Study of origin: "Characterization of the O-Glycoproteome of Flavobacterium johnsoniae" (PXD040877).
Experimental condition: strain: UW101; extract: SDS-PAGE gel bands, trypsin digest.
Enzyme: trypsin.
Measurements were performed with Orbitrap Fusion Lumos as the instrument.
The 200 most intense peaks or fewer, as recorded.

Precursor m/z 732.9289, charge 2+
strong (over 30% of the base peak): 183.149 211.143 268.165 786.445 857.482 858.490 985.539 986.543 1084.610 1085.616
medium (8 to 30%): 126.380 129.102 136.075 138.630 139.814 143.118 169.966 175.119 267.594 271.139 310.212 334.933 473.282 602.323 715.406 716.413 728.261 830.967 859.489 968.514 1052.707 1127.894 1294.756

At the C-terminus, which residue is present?
Arginine, symbol R.

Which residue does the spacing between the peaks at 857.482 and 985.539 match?
A gap of 128.057 fits glutamine (Q), residue mass 128.059.

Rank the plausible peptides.
GLPIVQAAIEGAVAR (0.99)

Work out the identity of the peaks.
a2 = 143.118; y1 = 175.119; internal LP-28 = 183.149; internal LP = 211.143; b3 = 268.165; internal QAA = 271.139; internal PIV = 310.212; y5 = 473.282; y6 = 602.323; y7 = 715.406; y7 isotope = 716.413; y8 = 786.445; y9 = 857.482; y9 isotope = 858.490; y9 2nd isotope = 859.489; y10-17 = 968.514; y10 = 985.539; y10 isotope = 986.543; y11 = 1084.610; y11 isotope = 1085.616; y13 = 1294.756